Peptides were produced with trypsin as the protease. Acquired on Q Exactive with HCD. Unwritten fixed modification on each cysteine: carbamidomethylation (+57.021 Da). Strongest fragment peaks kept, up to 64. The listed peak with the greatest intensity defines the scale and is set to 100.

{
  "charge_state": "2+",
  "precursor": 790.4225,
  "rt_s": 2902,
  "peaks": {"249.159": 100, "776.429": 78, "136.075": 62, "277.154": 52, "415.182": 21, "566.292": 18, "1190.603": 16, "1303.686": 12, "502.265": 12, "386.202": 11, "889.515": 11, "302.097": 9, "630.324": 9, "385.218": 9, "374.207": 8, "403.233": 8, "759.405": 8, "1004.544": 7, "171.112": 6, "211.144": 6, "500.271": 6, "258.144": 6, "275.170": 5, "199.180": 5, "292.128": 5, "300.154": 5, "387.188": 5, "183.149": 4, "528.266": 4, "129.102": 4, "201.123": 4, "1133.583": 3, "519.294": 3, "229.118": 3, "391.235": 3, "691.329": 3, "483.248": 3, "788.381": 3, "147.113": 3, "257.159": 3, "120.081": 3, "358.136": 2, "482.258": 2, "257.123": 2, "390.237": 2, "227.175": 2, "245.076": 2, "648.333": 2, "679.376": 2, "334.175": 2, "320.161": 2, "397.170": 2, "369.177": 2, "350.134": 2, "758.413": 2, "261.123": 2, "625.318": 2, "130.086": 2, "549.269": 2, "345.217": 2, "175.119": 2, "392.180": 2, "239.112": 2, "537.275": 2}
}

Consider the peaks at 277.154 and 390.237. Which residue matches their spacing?
It works out to 113.083, which fits leucine or isoleucine (L/I) (residue mass 113.084).

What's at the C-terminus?
K, lysine.

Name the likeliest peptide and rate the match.
YIIGEDIPLYQQK 99%

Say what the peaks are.
147.113	y1 +K
275.170	y2 +Q
403.233	y3 +Q
566.292	y4 +Y
679.376	y5 +L
776.429	y6 +P
889.515	y7 +I
1004.544	y8 +D
1133.583	y9 +E
1190.603	y10 +G
1303.686	y11 +I
277.154	b2 +YI
390.237	b3 +I
691.329	b6 +GED
129.102	y1-H2O
130.086	y1-NH3
257.159	y2-H2O
258.144	y2-NH3
385.218	y3-H2O
386.202	y3-NH3
549.269	y4-NH3
759.405	y6-NH3
249.159	a2
171.112	internal-IG
183.149	internal-IP-CO
199.180	internal-II-CO
201.123	internal-DI-CO
211.144	internal-IP
227.175	internal-II
229.118	internal-DI
245.076	internal-ED
257.123	internal-QQ
292.128	internal-YQ
300.154	internal-IGE
302.097	internal-GED
374.207	internal-PLY
415.182	internal-IGED
502.265	internal-PLYQ
630.324	internal-PLYQQ
136.075	Y immonium

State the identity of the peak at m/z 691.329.
m/z 691.329: b6, the first 6 residues (YIIGED), charge 1+.